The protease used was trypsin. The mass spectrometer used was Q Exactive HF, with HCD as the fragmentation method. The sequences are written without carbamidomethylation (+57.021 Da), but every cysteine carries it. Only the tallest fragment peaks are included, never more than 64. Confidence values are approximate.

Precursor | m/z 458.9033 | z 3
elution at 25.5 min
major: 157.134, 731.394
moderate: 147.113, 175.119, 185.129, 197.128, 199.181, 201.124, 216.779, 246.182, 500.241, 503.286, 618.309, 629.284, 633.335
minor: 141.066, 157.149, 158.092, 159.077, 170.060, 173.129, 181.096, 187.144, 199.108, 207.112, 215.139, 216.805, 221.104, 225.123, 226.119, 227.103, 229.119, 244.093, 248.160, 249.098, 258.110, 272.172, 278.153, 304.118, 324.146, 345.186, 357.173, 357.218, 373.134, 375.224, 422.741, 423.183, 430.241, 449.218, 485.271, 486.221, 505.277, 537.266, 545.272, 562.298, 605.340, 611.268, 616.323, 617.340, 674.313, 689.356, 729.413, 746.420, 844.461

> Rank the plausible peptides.
YRELAIEGMHR (prob. 99%)

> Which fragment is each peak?
175.12  y1 +R
500.24  y4 +GMH
629.28  y5 +E
449.22  b3 +YRE
562.30  b4 +L
633.34  b5 +A
746.42  b6 +I
158.09  y1-NH3
611.27  y5-H2O
545.27  b4-NH3
605.34  a5

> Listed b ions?
b3, b4, b5 and b6.

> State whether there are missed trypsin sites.
1, on the C-terminal side of R2.